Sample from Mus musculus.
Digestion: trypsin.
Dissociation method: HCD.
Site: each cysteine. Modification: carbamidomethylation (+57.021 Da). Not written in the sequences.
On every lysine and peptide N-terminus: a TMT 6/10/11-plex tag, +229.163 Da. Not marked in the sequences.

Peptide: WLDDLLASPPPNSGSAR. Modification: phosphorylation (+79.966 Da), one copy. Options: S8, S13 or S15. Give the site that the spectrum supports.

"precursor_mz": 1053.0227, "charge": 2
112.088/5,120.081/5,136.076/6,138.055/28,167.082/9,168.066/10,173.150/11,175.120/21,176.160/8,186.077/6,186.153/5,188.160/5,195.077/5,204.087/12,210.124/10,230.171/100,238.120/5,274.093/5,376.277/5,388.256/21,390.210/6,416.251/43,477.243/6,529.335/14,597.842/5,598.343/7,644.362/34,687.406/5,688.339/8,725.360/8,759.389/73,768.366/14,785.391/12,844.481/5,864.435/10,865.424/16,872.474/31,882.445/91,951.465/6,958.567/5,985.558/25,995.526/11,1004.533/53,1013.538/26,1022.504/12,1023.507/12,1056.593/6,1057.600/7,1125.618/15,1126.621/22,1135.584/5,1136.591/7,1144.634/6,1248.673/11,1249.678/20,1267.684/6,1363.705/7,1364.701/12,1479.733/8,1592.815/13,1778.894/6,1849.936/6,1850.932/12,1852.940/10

The modified site is S8, giving WLDDLLAS(+79.97)PPPNSGSAR. S8 accounts for y7 at 688.339, y8 at 785.391 and y9 at 882.445, which S13 cannot do. Modification at S8 explains y7 at 688.339, y8 at 785.391 and y9 at 882.445; modification at S15 does not.

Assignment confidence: 0.99
Ions assigned: 112.088 R-NH3 immonium, 175.120 y1, 230.171 cleaved tag, 388.256 a1, 390.210 y4, 416.251 b1, 477.243 y5, 529.335 b2, 644.362 b3, 688.339 y7, 759.389 b4, 768.366 y8-NH3, 785.391 y8, 844.481 a5, 864.435 y9-H2O, 865.424 y9-NH3, 872.474 b5, 882.445 y9, 951.465 y10-H3PO4, 985.558 b6, 1022.504 y11-H3PO4, 1023.507 y11-H3PO4 iso1, 1056.593 b7, 1057.600 b7 iso1, 1125.618 b8-H3PO4, 1135.584 y12-H3PO4, 1136.591 y12-H3PO4 iso1, 1248.673 y13-H3PO4, 1363.705 y14-H3PO4